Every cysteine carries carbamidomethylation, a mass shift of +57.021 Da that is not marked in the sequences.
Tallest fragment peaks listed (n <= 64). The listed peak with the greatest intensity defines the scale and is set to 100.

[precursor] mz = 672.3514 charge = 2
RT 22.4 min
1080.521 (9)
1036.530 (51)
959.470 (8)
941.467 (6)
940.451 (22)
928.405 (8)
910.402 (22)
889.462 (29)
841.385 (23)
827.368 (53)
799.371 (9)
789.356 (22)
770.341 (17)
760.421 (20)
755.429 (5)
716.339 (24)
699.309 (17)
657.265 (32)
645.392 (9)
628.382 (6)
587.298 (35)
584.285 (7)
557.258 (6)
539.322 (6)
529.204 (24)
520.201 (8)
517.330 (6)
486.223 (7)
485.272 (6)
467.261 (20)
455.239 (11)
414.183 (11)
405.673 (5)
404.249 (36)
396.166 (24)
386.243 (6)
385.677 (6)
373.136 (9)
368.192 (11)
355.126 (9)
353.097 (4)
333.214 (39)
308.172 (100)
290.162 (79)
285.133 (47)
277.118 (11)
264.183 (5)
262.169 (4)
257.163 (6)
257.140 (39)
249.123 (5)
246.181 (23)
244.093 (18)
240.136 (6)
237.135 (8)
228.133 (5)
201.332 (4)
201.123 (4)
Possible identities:
#1 AVHFEDQLASVK	99%
Molecular formula: C60H94N16O19 | Observed mass: 1342.688 Da | Cleavage: one end was not made by the enzyme | Order not shown by the fragments: A1-V2, V11-K12
Peaks accounted for: int. VH = 237.135 | int. DQ = 244.093 | y2 = 246.181 | int. FE-CO = 249.123 | int. HF-CO = 257.140 | int. FE = 277.118 | int. HF = 285.133 | b3-H2O = 290.162 | b3 = 308.172 | y3 = 333.214 | int. EDQ-H2O = 355.126 | int. EDQ = 373.136 | y4-H2O = 386.243 | y4 = 404.249 | b7-NH3 2+ = 405.673 | b7 2+ = 414.183 | b4 = 455.239 | y5 = 517.330 | int. FEDQ = 520.201 | int. HFED = 529.204 | b5 = 584.285 | y10 2+ = 587.298 | y6 = 645.392 | b6 = 699.309 | y7 = 760.421 | a7 = 799.371 | b7 = 827.368 | y8 = 889.462 | b8 = 940.451 | y9 = 1036.530

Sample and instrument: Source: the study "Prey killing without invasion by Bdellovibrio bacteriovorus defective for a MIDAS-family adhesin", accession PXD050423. Sample details: organism: Escherichia coli prey with Bdellovibrio bacteriovorus predator; strain: B. bacteriovorus HD100 Δbd0875 on E. coli S17-1; material: empty bdelloplasts enriched by Percoll gradient; genotype: predator deletion of bd0875 (MIDAS adhesin). Protein cleavage by trypsin. Spectra were acquired by HCD fragmentation; the instrument was Q Exactive.